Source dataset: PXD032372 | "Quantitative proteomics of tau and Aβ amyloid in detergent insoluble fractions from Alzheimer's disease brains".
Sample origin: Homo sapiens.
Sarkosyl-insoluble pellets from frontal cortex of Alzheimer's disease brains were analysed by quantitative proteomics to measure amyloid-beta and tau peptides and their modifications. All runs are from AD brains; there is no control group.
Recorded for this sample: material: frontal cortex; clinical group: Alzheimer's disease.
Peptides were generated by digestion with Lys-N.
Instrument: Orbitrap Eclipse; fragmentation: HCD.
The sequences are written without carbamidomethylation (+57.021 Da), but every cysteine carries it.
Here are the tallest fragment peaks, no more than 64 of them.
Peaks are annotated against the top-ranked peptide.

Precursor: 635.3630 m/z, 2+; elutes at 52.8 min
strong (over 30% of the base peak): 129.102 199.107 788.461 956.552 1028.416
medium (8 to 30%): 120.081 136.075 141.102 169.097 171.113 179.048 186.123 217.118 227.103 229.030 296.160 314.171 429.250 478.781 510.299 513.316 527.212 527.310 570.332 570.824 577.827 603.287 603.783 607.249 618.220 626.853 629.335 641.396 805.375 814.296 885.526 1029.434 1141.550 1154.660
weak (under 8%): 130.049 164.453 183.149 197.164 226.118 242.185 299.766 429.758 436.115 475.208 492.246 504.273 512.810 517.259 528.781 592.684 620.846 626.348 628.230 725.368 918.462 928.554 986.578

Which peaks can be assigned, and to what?
  120.081 Imm-F
  141.102 int PA-CO
  169.097 int PA
  186.123 int GK
  199.107 y2-H2O
  217.118 y2
  226.118 b2-H2O
  227.103 b2-NH3
  296.160 y3-H2O
  314.171 y3
  429.250 b4
  478.781 b9++
  510.299 b5-H2O
  527.310 b10++
  577.827 b11++
  626.348 precursor-H2O++
  626.853 precursor-NH3++
  629.335 y6
  641.396 b6
  788.461 b7
  885.526 b8
  928.554 a9
  956.552 b9
  1154.660 b11

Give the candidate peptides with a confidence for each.
KDGKVIFPAPTP (prob. 0.99)